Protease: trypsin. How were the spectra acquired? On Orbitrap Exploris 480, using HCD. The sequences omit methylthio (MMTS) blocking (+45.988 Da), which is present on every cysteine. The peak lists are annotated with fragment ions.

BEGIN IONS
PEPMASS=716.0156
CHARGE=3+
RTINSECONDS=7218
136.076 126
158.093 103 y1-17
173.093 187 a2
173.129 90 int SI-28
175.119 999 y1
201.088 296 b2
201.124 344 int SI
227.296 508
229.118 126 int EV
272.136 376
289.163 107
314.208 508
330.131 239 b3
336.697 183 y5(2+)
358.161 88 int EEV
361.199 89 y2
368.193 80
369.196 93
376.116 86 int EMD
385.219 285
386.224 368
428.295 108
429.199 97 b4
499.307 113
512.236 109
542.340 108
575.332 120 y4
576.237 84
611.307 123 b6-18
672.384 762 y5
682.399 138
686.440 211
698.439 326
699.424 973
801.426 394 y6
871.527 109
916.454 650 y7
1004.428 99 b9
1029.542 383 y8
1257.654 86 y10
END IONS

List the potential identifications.
AEEVSIEMDILDEPTLWR (99%)

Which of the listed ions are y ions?
y1, y2, y4, y5, y6, y7, y8 and y10.